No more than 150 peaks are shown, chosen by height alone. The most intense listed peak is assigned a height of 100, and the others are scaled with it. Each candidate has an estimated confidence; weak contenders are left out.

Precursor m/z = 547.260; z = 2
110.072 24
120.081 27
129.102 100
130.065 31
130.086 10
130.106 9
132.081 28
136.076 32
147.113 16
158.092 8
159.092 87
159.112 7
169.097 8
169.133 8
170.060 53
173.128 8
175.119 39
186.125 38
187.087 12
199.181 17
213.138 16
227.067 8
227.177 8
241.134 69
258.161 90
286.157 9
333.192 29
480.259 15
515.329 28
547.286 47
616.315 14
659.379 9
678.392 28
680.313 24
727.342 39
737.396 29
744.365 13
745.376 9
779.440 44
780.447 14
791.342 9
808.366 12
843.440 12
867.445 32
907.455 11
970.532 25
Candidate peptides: {"WVQAM[Oxidation]EWK": "99%"}
Share of listed intensity explained: 35% | Protein match: Carboxypeptidase (A0A3Q7IQ51) | Residues: 518-525 | Organism: Solanum lycopersicum | Residues the ladder does not order: W1-V2, A4-E6
Ions assigned: 129.102 y1-18, 130.086 y1-17, 130.106 y1-18+i, 147.113 y1, 159.092 Imm-W, 258.161 a2, 286.157 b2, 333.192 y2, 680.313 y5, 744.365 y6-64, 791.342 y6-17, 808.366 y6, 843.440 y7-64

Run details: The sample material stems from Solanum lycopersicum. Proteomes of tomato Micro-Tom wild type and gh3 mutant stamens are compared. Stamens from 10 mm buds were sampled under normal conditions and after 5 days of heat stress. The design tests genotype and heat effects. Experimental condition: strain: Micro-Tom; material: stamens from 10 mm floral buds. The digestion used trypsin. Run on Q Exactive.